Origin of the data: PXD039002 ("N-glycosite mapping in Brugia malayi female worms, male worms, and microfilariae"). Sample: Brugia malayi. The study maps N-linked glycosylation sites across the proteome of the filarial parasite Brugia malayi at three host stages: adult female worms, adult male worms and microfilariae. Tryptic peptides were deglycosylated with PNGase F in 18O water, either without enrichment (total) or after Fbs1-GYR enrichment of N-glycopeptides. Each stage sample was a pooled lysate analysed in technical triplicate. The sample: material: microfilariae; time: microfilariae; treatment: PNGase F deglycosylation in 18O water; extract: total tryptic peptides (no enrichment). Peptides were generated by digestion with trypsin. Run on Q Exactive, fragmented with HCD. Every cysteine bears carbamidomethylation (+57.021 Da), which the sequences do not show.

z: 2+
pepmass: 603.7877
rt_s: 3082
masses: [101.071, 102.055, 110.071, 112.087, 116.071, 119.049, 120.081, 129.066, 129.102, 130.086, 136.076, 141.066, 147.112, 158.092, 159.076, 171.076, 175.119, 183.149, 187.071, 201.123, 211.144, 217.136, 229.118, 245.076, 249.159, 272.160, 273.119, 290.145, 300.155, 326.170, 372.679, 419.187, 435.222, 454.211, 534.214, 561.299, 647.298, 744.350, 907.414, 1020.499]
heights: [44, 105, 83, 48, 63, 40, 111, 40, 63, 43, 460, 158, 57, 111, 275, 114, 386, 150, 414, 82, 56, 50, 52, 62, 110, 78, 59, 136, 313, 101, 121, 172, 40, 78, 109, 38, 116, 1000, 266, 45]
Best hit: GEIYPLDEDR
Assignment confidence: confident, 99%
Elemental formula: C52H79N13O20; Matched intensity: 82%; Bonds covered: 8 of 9; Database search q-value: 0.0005; From protein: Sodium/potassium-transporting ATPase subunit alpha (bma-eat-6, A0A0K0J331); Position in protein: 514-523; Precursor neutral mass: 1205.561 Da; Residues the ladder does not order: G1-E2
Fragment ions: 175.119 [y1]; 290.145 [y2]; 419.187 [y3]; 534.214 [y4]; 647.298 [y5]; 744.350 [y6]; 372.679 [y6²⁺]; 907.414 [y7]; 454.211 [y7²⁺]; 1020.499 [y8]; 187.071 [b2]; 300.155 [b3]; 158.092 [y1-NH3]; 273.119 [y2-NH3]; 159.076 [a2]; 272.160 [a3]; 183.149 [PL-CO internal]; 201.123 [LD-CO internal]; 211.144 [PL internal]; 229.118 [LD internal]; 245.076 [DE internal]; 326.170 [PLD internal]; 102.055 [E immonium]; 112.087 [R-NH3 immonium]; 136.076 [Y immonium]